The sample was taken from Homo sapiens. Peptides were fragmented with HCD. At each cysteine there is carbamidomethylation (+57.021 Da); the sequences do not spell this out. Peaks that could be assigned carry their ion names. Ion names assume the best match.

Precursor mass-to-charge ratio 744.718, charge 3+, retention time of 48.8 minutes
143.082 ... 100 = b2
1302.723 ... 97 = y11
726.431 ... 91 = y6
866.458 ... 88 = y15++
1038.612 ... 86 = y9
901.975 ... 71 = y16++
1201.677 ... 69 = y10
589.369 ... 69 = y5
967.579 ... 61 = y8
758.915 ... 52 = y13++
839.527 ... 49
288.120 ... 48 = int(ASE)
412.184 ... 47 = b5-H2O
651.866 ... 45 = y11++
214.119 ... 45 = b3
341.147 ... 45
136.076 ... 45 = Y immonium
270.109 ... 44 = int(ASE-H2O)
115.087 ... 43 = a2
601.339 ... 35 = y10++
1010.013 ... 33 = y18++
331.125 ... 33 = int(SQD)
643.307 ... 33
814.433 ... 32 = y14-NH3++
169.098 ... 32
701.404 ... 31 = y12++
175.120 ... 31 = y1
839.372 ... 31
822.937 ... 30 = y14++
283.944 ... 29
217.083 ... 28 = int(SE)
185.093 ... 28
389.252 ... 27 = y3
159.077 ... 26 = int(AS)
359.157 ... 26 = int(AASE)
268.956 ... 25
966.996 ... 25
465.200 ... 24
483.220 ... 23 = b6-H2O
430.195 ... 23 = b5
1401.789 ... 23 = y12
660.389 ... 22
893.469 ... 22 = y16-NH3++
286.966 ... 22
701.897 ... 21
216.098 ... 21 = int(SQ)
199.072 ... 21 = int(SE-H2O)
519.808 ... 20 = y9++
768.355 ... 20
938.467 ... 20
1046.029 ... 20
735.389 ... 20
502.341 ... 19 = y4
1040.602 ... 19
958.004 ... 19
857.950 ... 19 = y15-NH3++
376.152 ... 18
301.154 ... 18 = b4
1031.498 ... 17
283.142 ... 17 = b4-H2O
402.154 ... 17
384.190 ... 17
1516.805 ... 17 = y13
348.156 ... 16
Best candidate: AAASEASQDVTYAQLHSLTLR
Confidence: confident, 99%
PTMs: none; Matched intensity: 74%; Bonds covered: 17 of 20; Organism: Homo sapiens